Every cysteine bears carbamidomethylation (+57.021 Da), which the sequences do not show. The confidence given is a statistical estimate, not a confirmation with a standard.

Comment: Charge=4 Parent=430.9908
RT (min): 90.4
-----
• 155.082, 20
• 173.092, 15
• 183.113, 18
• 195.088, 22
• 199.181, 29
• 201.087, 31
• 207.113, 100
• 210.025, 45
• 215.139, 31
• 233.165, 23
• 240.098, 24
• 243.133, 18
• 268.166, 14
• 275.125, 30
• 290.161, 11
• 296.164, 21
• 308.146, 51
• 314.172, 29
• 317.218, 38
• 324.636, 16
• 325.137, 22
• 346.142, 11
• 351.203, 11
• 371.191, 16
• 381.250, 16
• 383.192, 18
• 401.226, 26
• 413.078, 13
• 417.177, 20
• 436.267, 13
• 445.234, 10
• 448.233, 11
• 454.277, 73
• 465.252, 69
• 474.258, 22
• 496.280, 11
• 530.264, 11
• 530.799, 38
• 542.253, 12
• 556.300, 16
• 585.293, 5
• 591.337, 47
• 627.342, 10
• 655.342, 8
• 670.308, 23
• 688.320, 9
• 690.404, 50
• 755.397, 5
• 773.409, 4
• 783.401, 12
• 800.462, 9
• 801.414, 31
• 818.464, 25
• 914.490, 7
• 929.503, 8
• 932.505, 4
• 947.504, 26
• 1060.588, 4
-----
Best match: EALISFLEQVHHGIK
Estimated confidence: secure, 99%
Other possibilities: nothing close
Chemical formula: C79H125N21O22 | Calculated mass: 1719.9308 Da | Precursor error: +1.9 ppm | Explained intensity: 51% | Bond coverage: 9 of 14 | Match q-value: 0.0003 | Precursor neutral mass: 1719.934 Da | Order not fixed by the main ion series: E1-A2, I4-F6, G13-K15
Identified fragments: 173.092 [a2] | 195.088 [int HG] | 201.087 [b2] | 215.139 [int LE-CO] | 243.133 [int LE] | 275.125 [int HH] | 296.164 [b3-H2O] | 314.172 [b3] | 317.218 [y3] | 371.191 [int LEQ] | 401.226 [y7-NH3++] | 436.267 [y4-H2O] | 445.234 [int HHGI] | 454.277 [y4] | 465.252 [y8-H2O++] | 474.258 [y8++] | 496.280 [b5-H2O] | 530.799 [y9++] | 591.337 [y5] | 690.404 [y6] | 818.464 [y7] | 929.503 [y8-H2O] | 947.504 [y8] | 1060.588 [y9]

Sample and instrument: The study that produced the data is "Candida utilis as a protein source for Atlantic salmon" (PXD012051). This one is from Salmo salar. Recorded for this sample: material: blood plasma. Proteolytic enzyme: trypsin. Instrument of acquisition: Q Exactive.